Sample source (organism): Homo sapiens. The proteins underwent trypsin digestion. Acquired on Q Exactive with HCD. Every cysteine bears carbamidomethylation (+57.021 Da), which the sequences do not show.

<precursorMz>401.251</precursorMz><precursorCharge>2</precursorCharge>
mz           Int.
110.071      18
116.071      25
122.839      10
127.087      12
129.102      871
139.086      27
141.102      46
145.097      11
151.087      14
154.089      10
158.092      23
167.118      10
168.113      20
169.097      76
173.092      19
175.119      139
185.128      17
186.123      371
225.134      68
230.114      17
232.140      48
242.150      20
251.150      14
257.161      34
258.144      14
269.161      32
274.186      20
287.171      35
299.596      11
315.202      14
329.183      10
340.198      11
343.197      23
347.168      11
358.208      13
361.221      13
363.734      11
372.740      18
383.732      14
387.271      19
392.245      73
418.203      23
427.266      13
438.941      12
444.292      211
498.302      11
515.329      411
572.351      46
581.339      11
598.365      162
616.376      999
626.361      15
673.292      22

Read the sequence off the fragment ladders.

Precursor at m/z 401.251 and 2+, hence neutral mass 800.487 Da.

Here is the y series, read from the C-terminus and starting from water plus a proton (19.018):
y1 175.119: +156.101 = R
y2 274.186: +99.067 = V
y3 387.271: +113.085 = L/I
y4 444.292: +57.021 = G
y5 515.329: +71.037 = A
y6 616.376: +101.047 = T
Delta mass, final y ion to intact peptide (MH+): 185.12 = a gap that fits G + K (order open)

Reading from the N-terminal end, the b series starts at a proton (1.007):
b2 186.123: +185.116 = a gap that fits G + K (order open)
b3 287.171: +101.048 = T
b4 358.208: +71.037 = A

These steps get as far as <gap 185.116>TAGLVR, leaving the gaps open. Mass does not tell L from I, so L stands for either.

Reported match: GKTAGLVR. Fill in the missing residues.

185.116 = GK (calculated 185.116)
The peptide's calculated mass is 800.487 Da.

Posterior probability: 0.99
Annotated peaks:
mz,ion
175.119,y1
274.186,y2
387.271,y3
444.292,y4
515.329,y5
616.376,y6
372.740,y7++
186.123,b2
287.171,b3
358.208,b4
158.092,y1-NH3
257.161,y2-NH3
427.266,y4-NH3
498.302,y5-NH3
598.365,y6-H2O
363.734,y7-H2O++
168.113,b2-H2O
169.097,b2-NH3
269.161,b3-H2O
340.198,b4-H2O
392.245,precursor-H2O++
145.097,TA-CO internal
173.092,TA internal
230.114,TAG internal
242.150,AGL internal
343.197,TAGL internal